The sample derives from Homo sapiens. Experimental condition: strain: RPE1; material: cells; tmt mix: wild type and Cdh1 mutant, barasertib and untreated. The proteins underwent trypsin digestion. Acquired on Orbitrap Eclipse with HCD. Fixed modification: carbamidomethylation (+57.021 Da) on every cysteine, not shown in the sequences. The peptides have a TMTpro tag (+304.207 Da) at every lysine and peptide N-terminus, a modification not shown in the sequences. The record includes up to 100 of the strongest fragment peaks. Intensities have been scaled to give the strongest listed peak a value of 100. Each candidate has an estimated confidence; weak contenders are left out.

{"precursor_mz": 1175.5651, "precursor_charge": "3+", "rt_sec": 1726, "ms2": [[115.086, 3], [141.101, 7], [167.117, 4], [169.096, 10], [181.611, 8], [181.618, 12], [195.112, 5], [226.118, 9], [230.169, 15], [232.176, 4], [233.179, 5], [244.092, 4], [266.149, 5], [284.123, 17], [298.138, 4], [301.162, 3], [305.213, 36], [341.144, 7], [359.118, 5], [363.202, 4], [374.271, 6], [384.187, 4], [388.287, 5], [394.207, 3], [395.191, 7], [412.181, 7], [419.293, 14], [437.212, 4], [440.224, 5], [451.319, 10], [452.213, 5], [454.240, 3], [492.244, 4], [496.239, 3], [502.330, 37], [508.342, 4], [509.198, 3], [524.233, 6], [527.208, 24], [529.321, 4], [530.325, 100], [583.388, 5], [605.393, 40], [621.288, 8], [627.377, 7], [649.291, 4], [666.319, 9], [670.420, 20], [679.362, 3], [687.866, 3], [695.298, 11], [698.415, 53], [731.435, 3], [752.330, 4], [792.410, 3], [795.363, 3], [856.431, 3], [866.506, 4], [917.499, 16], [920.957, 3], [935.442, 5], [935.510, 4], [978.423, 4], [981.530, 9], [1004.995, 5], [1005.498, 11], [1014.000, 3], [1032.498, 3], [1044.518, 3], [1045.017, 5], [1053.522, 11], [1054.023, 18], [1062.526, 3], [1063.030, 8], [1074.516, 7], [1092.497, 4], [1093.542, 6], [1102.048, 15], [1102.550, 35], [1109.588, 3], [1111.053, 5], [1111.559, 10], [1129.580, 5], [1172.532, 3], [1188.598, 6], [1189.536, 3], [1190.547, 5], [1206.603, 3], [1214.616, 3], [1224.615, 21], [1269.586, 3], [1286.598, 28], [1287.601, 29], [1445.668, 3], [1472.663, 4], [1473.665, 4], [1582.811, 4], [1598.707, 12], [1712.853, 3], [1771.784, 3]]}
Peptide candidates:
  PQPAPADGADPPPAEEPEARPDGEGS(ph)PGK 99%
Modified residues: phosphorylation on S26 | Formula: C136[13C]14H233N36[15N]4O55P | Theoretical neutral mass: 3523.6754 Da | Error: -0.5 ppm | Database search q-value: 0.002 | From protein: Breakpoint cluster region protein (BCR, P11274) | Protein positions: 97-125 | Taxon: Homo sapiens | Residues the ladder does not order: P1-Q2, P5-A6, G8-A9, P11-S26
Matched peaks:
y1 451.319
y2 508.342
y3 605.393
b2 530.325
b3 627.377
b4 698.415
b6 866.506
b7 981.530
b9 1109.588
b10 1224.615
y5-H3PO4 731.435
y7-H3PO4 917.499
y9-H3PO4 1129.580
y13-H3PO4 1582.811
y14-H3PO4^2 856.431
y15-H3PO4^2 920.957
y17-H3PO4^2 1004.995
y18-H3PO4^2 1053.522
y19-H3PO4^2 1102.048
b10-H2O 1206.603
a1 374.271
a2 502.330
a4 670.420
internal-ADG 244.092
internal-PAP 266.149
internal-PAD 284.123
internal-PAE 298.138
internal-PADG 341.144
internal-DGAD 359.118
internal-PPPA 363.202
internal-QPAP 394.207
internal-PPAE 395.191
internal-PADGA 412.181
internal-ARPD 440.224
internal-PAPAD 452.213
internal-PEAR 454.240
internal-PPPAE 492.244
internal-PPAEE 524.233
internal-PADGAD 527.208
internal-PPPAEE 621.288
internal-PEARPD 666.319
cleaved tag 305.213
y17-H3PO4^2 isotope 1005.498
y18-H3PO4^2 isotope 1054.023
y19-H3PO4^2 isotope 1102.550